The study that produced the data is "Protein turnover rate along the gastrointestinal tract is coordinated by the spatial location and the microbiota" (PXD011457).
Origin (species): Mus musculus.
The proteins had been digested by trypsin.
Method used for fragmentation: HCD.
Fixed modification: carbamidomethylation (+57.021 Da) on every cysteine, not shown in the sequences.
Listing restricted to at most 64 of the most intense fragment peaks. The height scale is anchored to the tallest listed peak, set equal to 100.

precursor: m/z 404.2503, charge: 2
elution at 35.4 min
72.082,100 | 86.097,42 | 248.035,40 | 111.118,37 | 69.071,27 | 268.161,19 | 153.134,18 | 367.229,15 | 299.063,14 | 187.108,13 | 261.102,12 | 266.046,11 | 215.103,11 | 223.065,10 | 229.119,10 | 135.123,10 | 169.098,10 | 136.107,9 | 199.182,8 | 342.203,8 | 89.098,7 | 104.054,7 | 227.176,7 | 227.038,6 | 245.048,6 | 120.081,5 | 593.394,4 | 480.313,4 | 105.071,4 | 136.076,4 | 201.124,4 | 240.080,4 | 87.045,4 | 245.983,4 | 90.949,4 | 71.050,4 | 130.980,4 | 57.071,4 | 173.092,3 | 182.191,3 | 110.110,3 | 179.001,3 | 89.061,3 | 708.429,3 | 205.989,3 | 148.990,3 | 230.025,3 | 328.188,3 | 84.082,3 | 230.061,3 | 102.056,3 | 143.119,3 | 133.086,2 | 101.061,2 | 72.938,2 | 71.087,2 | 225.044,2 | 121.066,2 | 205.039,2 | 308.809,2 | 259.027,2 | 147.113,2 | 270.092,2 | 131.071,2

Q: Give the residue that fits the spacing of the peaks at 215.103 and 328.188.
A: Delta = 113.085; match: leucine or isoleucine (L/I) (residue mass 113.084).

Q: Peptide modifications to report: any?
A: Yes, record a heavy SILAC label on K7.

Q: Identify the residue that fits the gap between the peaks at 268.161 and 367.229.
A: Gap: 99.068 | Match: valine (V) | Residue mass: 99.068

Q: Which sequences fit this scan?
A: VDILVDK[Label:13C(6)], confident, 99%

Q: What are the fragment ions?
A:
* 72.082 = imm V
* 86.097 = imm L/I
* 135.123 = y1-18
* 136.107 = y1-17
* 153.134 = y1
* 187.108 = a2
* 199.182 = IL-28 internal
* 201.124 = DI-28 internal
* 215.103 = b2
* 227.176 = IL internal
* 229.119 = DI internal
* 268.161 = y2
* 328.188 = b3
* 342.203 = DIL internal
* 367.229 = y3
* 480.313 = y4
* 593.394 = y5
* 708.429 = y6